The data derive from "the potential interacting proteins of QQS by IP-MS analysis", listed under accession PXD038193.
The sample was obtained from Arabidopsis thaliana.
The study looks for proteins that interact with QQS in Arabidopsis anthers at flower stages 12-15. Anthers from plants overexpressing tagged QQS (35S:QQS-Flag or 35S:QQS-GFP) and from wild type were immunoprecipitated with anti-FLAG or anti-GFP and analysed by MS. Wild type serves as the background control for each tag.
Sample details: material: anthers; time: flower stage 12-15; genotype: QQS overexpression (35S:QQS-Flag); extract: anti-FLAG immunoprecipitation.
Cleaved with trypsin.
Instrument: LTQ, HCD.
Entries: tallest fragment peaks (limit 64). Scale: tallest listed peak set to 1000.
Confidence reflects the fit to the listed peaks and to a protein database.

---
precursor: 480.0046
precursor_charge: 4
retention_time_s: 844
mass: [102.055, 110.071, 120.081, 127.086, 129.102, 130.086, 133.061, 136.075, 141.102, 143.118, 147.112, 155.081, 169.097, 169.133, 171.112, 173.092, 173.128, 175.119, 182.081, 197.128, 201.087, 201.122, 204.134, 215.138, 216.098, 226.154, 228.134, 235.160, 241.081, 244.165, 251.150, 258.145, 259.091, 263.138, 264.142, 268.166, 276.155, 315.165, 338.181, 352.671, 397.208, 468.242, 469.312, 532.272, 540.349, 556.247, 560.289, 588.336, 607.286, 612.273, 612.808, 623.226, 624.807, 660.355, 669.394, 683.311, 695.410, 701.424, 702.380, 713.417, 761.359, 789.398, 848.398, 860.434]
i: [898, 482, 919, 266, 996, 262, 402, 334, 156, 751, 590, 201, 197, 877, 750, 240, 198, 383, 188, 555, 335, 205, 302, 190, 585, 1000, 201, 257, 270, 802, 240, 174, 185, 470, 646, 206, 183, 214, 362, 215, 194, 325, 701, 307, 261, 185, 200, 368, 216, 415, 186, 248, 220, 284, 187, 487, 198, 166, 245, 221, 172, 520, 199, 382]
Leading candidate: PVAEAPKPAEEEEAPKPK
How sure: very strong, 99%
Monoisotopic mass: 1915.9891 Da; Matched intensity: 37%; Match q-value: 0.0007
Fragment annotation: 226.154 -> y2-H2O+ | 129.102 -> y1-H2O+ | 102.055 -> immonium E | 169.133 -> a2+ | 244.165 -> y2+ | 469.312 -> y4+ | 147.112 -> y1+ | 197.128 -> b2+ | 468.242 -> b5+ | 130.086 -> y1-NH3+ | 540.349 -> y5+ | 235.160 -> y4++ | 624.807 -> b12++ | 268.166 -> b3+ | 560.289 -> b11++ | 397.208 -> b4+ | 669.394 -> y6+ | 612.808 -> y11++